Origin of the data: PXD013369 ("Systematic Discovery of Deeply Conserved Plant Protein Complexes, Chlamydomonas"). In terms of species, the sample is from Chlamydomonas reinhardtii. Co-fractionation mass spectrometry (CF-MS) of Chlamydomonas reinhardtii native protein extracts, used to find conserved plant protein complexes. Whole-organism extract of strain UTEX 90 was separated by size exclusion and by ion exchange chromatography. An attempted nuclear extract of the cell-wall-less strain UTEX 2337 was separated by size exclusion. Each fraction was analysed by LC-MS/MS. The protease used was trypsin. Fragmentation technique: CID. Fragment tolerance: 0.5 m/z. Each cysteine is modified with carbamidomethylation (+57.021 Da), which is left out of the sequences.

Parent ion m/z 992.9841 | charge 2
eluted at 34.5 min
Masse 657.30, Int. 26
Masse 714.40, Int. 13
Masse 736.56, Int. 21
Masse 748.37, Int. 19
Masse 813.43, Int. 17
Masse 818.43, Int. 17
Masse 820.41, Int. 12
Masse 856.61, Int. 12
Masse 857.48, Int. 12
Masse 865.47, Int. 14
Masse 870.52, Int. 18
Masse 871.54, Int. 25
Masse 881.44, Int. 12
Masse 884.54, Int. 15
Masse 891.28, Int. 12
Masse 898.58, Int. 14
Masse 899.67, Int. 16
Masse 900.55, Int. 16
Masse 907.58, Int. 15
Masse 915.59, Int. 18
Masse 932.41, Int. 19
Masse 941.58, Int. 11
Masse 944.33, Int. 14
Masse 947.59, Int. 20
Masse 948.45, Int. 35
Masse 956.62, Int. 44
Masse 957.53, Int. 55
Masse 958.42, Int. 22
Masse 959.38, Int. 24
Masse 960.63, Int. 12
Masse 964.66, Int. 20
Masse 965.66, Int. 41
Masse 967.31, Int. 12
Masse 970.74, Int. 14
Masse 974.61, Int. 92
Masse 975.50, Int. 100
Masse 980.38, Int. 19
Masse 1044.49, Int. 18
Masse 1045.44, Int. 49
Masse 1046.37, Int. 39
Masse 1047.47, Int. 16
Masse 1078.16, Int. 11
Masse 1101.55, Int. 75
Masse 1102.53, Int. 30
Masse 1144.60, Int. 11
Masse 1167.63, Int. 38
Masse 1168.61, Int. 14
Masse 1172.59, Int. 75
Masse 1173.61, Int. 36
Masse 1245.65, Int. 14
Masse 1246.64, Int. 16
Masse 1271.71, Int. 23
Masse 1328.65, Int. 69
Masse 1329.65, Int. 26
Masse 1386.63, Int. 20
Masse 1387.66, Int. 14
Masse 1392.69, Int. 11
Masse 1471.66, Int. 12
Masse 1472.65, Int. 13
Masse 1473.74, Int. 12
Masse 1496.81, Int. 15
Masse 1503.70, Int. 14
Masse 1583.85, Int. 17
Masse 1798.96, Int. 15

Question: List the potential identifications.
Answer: LQEDLDVAGSSGRPASSAGPA
Assignment confidence: 99%

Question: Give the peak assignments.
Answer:
1101.55,y(13)
1172.59,y(14)
1328.65,b(13)
957.53,y(11)
1173.61,y(14) isotope
948.45,b(20)^2
1102.53,y(13) isotope
657.30,y(8)
1329.65,b(13) isotope
1271.71,y(15)
958.42,y(11) isotope
1386.63,y(16)
870.52,y(10)
1044.49,y(12)
813.43,b(7) or y(9)
1583.85,b(16)
1496.81,b(15)
884.54,b(8)
1798.96,b(19)
1387.66,y(16) isotope
714.40,b(6)
941.58,b(9)
1144.60,a(12)